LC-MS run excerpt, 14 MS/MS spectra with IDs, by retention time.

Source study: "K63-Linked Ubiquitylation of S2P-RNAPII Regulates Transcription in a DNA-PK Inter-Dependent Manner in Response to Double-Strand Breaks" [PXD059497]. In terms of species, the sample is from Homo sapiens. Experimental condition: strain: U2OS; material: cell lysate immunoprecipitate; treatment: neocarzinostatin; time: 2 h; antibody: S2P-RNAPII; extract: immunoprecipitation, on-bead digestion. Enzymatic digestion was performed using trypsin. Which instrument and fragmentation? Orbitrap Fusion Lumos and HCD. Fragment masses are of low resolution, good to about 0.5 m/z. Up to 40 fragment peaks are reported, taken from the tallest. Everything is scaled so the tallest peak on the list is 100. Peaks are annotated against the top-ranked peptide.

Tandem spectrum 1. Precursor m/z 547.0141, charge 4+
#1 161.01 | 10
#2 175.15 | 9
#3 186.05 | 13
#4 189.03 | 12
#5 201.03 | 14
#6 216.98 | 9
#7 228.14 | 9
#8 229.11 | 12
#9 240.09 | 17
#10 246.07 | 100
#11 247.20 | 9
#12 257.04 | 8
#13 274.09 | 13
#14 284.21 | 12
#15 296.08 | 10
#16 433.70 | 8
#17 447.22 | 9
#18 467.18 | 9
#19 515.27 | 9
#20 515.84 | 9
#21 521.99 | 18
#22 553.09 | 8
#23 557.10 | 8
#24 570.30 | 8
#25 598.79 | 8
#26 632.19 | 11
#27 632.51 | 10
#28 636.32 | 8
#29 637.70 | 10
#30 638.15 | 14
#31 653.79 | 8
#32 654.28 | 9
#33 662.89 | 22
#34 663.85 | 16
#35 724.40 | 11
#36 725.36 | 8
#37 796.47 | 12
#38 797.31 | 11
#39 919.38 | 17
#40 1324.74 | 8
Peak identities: y2 (284.21); y5 (570.30); y8 (919.38); y12 (1324.74); y17³⁺ (638.15); b2 (274.09); y9-H2O²⁺ (515.27); a2 (246.07)
Likeliest peptide: C[+57.0215]ISEDQKYGGKGYEGKTHK
Probability correct: 90%
Modifications: carbamidomethylation on C1 | Molecular formula: C93H145N27O32S | Mass error: +0.1 ppm | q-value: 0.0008 | Order not shown by the fragments: C1-I2, S3-K7, Y8-K11, G12-E14, G15-T17, H18-K19

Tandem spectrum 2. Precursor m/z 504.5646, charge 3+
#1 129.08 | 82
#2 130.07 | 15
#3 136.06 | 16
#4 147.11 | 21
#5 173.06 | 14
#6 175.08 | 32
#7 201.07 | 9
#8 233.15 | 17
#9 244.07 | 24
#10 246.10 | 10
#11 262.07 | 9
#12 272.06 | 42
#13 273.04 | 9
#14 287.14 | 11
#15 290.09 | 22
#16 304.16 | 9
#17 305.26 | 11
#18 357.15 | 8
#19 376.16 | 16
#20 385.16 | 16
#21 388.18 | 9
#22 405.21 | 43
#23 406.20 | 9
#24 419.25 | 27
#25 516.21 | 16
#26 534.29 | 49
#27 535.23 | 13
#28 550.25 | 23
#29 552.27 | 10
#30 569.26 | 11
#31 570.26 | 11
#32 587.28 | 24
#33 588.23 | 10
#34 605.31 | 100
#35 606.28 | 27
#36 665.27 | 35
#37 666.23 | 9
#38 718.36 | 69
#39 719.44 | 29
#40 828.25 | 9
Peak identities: y1 (147.11); y3 (305.26); y5 (419.25); y6 (550.25); y7 (665.27); y8 (828.25); b3 (287.14); b6 (587.28); y1-H2O (129.08); b4-NH3 (385.16); b6-H2O (569.26); b6-NH3 (570.26); imm Y (136.06); b6 M+1 (588.23); y7 M+1 (666.23)
Likeliest peptide: ASKDGQPYDMGGSAK
Probability correct: 99%
Modifications: none | Molecular formula: C62H98N18O24S | Mass error: -0.2 ppm | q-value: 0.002 | Order not shown by the fragments: A1-K3, D4-Q6, S13-A14

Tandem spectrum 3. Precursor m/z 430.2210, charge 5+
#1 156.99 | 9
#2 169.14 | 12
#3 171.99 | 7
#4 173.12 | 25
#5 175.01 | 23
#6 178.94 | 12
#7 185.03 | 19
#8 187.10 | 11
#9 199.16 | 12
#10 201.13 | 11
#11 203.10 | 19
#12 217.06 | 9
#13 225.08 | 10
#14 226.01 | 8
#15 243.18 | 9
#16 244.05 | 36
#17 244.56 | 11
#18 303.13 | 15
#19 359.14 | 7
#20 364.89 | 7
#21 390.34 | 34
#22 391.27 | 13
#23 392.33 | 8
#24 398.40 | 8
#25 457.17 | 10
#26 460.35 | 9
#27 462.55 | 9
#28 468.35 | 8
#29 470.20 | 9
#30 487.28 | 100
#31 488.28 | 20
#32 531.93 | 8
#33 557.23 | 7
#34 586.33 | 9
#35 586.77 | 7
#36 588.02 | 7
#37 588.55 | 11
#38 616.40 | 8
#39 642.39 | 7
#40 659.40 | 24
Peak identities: y1 (175.01); y2 (303.13); y3 (390.34); y4 (487.28); y4²⁺ (244.05); y5 (586.33); y6²⁺ (359.14); b2 (171.99); y4-NH3 (470.20); b12²⁺ or y17³⁺ (659.40); y4 M+1 (488.28)
Likeliest peptide: NGSDDQDKKVETLMVPSKR
Probability correct: 90%
Modifications: none | Molecular formula: C88H151N27O33S | Mass error: -0.1 ppm | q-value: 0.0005 | Order not shown by the fragments: N1-G2, S3-L13

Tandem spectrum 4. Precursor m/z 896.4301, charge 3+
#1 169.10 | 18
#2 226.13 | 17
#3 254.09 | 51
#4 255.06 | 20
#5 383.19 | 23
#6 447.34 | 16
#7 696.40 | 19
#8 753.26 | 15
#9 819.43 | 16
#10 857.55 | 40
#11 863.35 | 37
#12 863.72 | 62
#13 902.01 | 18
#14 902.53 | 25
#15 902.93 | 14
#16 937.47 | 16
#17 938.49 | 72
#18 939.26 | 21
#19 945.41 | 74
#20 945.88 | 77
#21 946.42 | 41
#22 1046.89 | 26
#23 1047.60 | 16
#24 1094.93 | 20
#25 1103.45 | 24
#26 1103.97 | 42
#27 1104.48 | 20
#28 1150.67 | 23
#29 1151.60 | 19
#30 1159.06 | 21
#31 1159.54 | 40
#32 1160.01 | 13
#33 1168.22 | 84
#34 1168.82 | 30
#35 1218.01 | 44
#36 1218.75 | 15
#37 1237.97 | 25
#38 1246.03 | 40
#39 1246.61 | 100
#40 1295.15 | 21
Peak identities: y7 (696.40); y8 (753.26); y10 (938.49); y12 (1150.67); y18²⁺ (902.01); y19²⁺ (945.88); y21²⁺ (1046.89); y22²⁺ (1103.97); y23²⁺ (1168.22); y24²⁺ (1218.01); y25²⁺ (1246.03); y26³⁺ (863.72); b3 (254.09); y23-H2O²⁺ (1159.06); a2 (169.10); a3 (226.13); y12 M+1 (1151.60)
Likeliest peptide: VPGVENSDSPAQREAPDGQGPGPQAAR
Probability correct: 90%
Modifications: none | Molecular formula: C110H175N37O42 | Mass error: -0.4 ppm | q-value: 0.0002 | Order not shown by the fragments: S7-D8, P10-A15, P16-D17, G18-Q19, P21-R27

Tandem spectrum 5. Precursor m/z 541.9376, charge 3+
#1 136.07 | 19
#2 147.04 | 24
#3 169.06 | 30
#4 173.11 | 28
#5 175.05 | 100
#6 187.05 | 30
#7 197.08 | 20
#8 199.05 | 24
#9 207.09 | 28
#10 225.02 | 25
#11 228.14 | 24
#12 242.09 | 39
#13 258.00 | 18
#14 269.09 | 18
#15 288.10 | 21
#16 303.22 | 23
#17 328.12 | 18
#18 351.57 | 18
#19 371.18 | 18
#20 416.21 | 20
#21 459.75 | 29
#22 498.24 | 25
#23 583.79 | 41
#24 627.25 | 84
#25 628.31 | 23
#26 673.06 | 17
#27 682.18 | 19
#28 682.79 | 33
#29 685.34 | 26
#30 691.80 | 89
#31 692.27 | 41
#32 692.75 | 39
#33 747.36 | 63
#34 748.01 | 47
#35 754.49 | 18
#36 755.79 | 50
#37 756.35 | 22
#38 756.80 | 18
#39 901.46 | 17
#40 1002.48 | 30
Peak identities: y1 (175.05); y2 (288.10); y6²⁺ (416.21); y7²⁺ (459.75); y9²⁺ (583.79); y10²⁺ (627.25); y11²⁺ (691.80); y12²⁺ (755.79); b2 (242.09); b3 (371.18); b5²⁺ (303.22); y5-NH3 (685.34); y7-NH3 (901.46); y8-NH3 (1002.48)
Likeliest peptide: IQESFTSEEERIR
Probability correct: 99%
Modifications: none | Molecular formula: C68H110N20O26 | Mass error: +0.6 ppm | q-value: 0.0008 | Order not shown by the fragments: E8-R11

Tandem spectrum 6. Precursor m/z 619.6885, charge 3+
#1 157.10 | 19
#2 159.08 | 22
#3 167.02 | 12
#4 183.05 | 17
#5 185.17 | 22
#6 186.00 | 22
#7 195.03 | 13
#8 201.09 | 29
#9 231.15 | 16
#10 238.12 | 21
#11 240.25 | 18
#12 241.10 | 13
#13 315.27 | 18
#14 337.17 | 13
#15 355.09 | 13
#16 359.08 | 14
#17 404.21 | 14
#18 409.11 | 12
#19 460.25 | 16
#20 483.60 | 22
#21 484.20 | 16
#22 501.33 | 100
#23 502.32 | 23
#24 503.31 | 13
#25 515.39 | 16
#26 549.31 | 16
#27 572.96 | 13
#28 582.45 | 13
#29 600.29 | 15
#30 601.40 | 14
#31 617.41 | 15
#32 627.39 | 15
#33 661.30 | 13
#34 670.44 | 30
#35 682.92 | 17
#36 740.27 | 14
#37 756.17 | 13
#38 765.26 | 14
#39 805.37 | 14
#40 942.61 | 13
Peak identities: y4 (404.21); y5 (501.33); b5 (617.41); b10²⁺ (572.96); y3-H2O (315.27); y5-NH3 (484.20); y6-H2O (582.45); y6 or b5-NH3 (600.29); y5 M+1 (502.32)
Likeliest peptide: MKTQKLDADLLVPASVK
Probability correct: 90%
Modifications: none | Molecular formula: C82H145N21O25S | Mass error: -0.2 ppm | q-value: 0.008 | Order not shown by the fragments: M1-K5, L6-L10, L11-V12, A14-K17

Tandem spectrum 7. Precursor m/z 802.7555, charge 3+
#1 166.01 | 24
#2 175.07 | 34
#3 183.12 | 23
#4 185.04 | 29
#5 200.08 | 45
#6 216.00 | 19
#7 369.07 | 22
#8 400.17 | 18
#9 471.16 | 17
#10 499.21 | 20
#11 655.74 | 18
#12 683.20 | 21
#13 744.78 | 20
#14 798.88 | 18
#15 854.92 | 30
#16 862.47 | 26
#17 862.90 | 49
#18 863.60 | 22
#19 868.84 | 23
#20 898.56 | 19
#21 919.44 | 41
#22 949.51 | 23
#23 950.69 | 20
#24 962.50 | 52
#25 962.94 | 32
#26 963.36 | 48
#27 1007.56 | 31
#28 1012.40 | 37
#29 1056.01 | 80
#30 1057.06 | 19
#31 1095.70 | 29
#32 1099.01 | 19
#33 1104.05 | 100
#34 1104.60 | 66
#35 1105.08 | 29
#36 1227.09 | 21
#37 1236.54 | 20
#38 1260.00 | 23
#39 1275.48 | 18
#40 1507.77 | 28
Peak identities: y1 (175.07); y15²⁺ (798.88); y17²⁺ (862.47); y19²⁺ (962.50); y20²⁺ (1012.40); y21²⁺ (1056.01); y22²⁺ (1104.05); b2 (200.08); b7 (683.20); y14-NH3 (1507.77); b2-NH3 (183.12); y18²⁺ or b19-H2O²⁺ (919.44)
Likeliest peptide: AQPSVSLGAAYRAQPSASLGVGYR
Probability correct: 90%
Modifications: none | Molecular formula: C105H168N32O33 | Mass error: -0.2 ppm | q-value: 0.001 | Order not shown by the fragments: A1-Q2, S6-L7, G8-A9, A10-Y23

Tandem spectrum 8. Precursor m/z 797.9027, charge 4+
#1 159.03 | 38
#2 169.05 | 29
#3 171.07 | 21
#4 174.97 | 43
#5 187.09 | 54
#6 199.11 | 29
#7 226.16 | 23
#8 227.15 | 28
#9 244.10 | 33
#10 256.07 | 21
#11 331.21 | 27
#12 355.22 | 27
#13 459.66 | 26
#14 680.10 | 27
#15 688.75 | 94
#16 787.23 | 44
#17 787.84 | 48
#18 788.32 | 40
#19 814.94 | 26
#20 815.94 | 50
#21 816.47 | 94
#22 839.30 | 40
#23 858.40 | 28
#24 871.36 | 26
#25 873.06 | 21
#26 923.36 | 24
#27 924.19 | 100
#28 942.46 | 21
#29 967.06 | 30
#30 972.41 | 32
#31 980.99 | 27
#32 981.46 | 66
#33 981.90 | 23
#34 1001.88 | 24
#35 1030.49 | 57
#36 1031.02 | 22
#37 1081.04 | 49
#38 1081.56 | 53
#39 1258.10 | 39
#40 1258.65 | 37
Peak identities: y1 (174.97); y2 (331.21); y7²⁺ (459.66); y14²⁺ (815.94); y16²⁺ (923.36); y17²⁺ (981.46); y18²⁺ (1030.49); y19²⁺ (1081.04); y22²⁺ (1258.10); y22³⁺ (839.30); y23³⁺ (873.06); y27³⁺ (1001.88); b2 (187.09); b3 (244.10); b2-H2O (169.05); b3-H2O (226.16); a2 (159.03); y15-H2O²⁺ or y15-NH3²⁺ (871.36)
Likeliest peptide: VSGTLDTPEKTVDSQGPTPVC[+57.0215]TPTFLERR
Probability correct: 99%
Modifications: carbamidomethylation on C21 | Molecular formula: C136H222N38O48S | Mass error: -0.1 ppm | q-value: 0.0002 | Order not shown by the fragments: V1-S2, T4-D6, P8-K10, S14-Q15, G16-T22, P23-E27

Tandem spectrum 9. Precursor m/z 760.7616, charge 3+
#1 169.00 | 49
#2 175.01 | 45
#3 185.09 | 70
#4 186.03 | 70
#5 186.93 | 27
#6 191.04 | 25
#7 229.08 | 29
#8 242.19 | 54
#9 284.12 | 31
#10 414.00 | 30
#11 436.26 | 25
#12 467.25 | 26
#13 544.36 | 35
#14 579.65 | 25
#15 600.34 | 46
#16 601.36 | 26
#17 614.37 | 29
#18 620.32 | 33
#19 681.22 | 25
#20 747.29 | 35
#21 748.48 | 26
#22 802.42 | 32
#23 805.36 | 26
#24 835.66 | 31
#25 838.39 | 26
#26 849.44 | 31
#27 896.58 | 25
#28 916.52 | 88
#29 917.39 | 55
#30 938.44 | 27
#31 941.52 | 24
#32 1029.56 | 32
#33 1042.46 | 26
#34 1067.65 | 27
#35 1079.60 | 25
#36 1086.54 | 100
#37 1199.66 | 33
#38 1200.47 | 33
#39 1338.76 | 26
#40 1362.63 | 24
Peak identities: y1 (175.01); y6 (600.34); y8 (802.42); y9 (916.52); y10 (1029.56); y11 (1086.54); y12 (1199.66); y13 (1362.63); b2 (185.09); y9 M+1 (917.39)
Likeliest peptide: IALKSGYGKYLGINSDGLVVGR
Probability correct: 90%
Modifications: none | Molecular formula: C103H170N28O30 | Mass error: -0.3 ppm | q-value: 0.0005 | Order not shown by the fragments: I1-A2, L3-K9, S15-D16, G17-G21

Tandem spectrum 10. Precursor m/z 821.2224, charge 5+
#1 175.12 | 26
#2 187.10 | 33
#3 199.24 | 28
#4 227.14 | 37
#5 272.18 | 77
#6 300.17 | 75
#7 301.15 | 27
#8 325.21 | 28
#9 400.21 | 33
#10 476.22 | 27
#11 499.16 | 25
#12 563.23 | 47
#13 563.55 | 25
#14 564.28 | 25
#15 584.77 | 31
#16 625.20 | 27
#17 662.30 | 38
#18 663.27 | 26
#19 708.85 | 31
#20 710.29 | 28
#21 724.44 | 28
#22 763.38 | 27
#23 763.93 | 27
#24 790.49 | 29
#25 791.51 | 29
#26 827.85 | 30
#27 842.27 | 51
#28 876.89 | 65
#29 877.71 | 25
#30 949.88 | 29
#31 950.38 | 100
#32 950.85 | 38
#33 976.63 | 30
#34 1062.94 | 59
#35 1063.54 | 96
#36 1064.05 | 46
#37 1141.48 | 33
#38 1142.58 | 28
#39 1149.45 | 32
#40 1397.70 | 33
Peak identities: y1 (175.12); y4 (476.22); y5 (563.23); y6 (662.30); y7 (790.49); y9 (976.63); y12 (1397.70); y13²⁺ (763.38); y14²⁺ (827.85); y16²⁺ (949.88); y18²⁺ (1062.94); y21³⁺ (842.27); b2 (300.17); b7²⁺ (400.21); b10 (1141.48); a2 (272.18); b10 M+1 (1142.58)
Likeliest peptide: LWEAGKLDLDIPVQHYVPEFPEKEYEGEKVSVTTR
Probability correct: 99%
Modifications: none | Molecular formula: C188H285N45O58 | Mass error: +0.5 ppm | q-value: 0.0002 | Order not shown by the fragments: L1-W2, E3-L7, D8-D10, I11-Q14, H15-V17, P18-E19, F20-P21, E24-E26, G27-E28, V32-T34

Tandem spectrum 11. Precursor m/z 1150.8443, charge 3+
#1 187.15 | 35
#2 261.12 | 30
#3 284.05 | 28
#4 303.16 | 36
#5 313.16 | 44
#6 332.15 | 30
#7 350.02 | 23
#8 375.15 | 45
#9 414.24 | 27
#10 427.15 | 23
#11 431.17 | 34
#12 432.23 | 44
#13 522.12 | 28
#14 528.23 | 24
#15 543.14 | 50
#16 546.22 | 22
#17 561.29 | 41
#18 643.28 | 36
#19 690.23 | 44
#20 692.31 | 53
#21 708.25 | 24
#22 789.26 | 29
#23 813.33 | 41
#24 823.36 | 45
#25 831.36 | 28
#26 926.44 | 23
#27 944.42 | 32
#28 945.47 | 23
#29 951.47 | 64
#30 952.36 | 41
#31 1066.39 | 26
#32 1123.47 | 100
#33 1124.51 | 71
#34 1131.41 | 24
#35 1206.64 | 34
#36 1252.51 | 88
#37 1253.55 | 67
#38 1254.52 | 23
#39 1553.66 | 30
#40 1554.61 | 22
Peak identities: y3 (303.16); y4 (432.23); y5 (561.29); y6 (692.31); y7 (823.36); y9 (951.47); y10 (1066.39); y11 (1123.47); y12 (1252.51); y15 (1553.66); y27³⁺ (944.42); b2 (187.15); b7 (708.25); y4-H2O (414.24); b7-H2O (690.23); b8-H2O (789.26); y9 M+1 (952.36); y11 M+1 (1124.51); y12 M+1 (1253.55); y15 M+1 (1554.61)
Likeliest peptide: VSGDDFSVPSKNSESTLFDSVEGDGAMMEEGVK
Probability correct: 90%
Modifications: none | Molecular formula: C144H224N36O58S2 | Mass error: -0.5 ppm | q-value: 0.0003 | Order not shown by the fragments: V1-S2, G3-F6, V8-F18, D19-V21, G25-A26, G31-K33

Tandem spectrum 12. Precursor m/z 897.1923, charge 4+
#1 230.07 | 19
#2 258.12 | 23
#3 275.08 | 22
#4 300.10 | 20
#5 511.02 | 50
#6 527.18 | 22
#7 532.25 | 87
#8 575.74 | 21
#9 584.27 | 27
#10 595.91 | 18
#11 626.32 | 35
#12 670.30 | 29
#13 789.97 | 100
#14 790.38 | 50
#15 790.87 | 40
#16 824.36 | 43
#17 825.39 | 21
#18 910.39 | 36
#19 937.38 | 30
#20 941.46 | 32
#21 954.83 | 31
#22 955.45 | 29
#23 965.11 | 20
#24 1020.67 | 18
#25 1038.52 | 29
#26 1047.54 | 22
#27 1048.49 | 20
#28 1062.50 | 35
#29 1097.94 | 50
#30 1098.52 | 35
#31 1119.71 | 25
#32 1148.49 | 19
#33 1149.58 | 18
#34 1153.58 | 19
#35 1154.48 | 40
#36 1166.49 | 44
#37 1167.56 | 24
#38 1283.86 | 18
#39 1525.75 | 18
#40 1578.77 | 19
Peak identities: y2 (275.08); y4 (532.25); y16²⁺ (954.83); y17³⁺ (670.30); y19²⁺ (1097.94); y20²⁺ (1154.48); b7 (824.36); b8 (937.38); b9 (1038.52); b10 (1166.49); b10²⁺ (584.27); y2-NH3 (258.12); b10-H2O (1148.49); b14²⁺ or y13²⁺ (789.97); y13 or b14 (1578.77); b7 M+1 (825.39); b10-H2O M+1 (1149.58); b10 M+1 (1167.56)
Likeliest peptide: ITHEVDELTQIIADVSQDPTLPRTEDHPC[+57.0215]QK
Probability correct: 90%
Modifications: carbamidomethylation on C29 | Molecular formula: C152H245N43O55S | Mass error: -0.4 ppm | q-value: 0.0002 | Order not shown by the fragments: I1-E7, A13-D14, S16-H27, P28-C29, Q30-K31

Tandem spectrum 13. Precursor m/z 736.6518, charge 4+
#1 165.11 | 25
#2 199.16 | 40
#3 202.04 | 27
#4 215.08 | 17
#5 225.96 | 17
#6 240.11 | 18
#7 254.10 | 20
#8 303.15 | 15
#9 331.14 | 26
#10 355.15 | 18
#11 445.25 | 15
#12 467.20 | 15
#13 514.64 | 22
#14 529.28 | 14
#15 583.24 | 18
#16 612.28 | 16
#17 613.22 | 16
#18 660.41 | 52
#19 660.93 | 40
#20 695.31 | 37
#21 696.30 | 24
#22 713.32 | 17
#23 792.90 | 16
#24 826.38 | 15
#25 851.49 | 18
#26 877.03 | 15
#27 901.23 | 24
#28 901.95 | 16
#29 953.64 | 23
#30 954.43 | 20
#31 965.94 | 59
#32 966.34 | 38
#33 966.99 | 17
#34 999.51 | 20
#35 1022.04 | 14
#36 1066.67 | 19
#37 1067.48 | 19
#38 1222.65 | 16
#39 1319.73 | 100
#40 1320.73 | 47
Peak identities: y3 (331.14); y8 (953.64); y9 (1066.67); y11 (1222.65); y12 (1319.73); y12²⁺ (660.41); b3 (355.15); b5 (612.28); b6 (713.32); b7 (826.38); b9 (1067.48); y5-H2O (529.28); b6-H2O (695.31); a2 (199.16); y12 M+1 (1320.73)
Likeliest peptide: IIQQETLQLINSNEPGVIMFKTDALK
Probability correct: 99%
Modifications: none | Molecular formula: C131H219N33O41S | Mass error: -0.2 ppm | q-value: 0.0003 | Order not shown by the fragments: I1-Q3, Q4-E5, Q8-L9, I10-E14, G16-V17, M19-D23, A24-K26

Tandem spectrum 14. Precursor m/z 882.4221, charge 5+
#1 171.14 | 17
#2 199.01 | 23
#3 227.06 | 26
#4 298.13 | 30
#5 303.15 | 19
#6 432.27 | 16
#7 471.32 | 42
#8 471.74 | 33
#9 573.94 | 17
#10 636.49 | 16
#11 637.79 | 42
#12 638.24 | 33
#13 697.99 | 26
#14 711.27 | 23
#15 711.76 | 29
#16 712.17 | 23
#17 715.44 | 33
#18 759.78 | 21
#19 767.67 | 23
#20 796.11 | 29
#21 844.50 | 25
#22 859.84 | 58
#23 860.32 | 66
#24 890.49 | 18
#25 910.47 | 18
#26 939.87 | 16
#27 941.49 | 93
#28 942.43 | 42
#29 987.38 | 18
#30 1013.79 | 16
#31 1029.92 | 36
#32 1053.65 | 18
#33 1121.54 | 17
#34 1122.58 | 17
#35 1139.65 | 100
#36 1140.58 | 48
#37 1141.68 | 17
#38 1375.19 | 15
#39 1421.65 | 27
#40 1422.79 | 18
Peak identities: y3 (303.15); y4 (432.27); y7 (715.44); y8 (844.50); y9 (941.49); y9²⁺ (471.32); y11 (1139.65); b9²⁺ (573.94); b10²⁺ (637.79); b11 (1421.65); b11²⁺ (711.76); b12²⁺ (759.78); b14²⁺ (860.32); b17²⁺ (1029.92); b19²⁺ (1121.54); y11-NH3 (1122.58); y9 M+1 (942.43); y11 M+1 (1140.58); b11 M+1 (1422.79)
Likeliest peptide: DSYQRHETEQFPAEPLELAKDYVC[+57.0215]SQFPTPEAVLEGAR
Probability correct: 90%
Modifications: carbamidomethylation on C24 | Molecular formula: C194H291N51O65S | Mass error: -0.3 ppm | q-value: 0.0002 | Order not shown by the fragments: D1-E9, A13-E14, P15-E17, L18-A19, K20-F27, P28-T29, A32-L34, G36-R38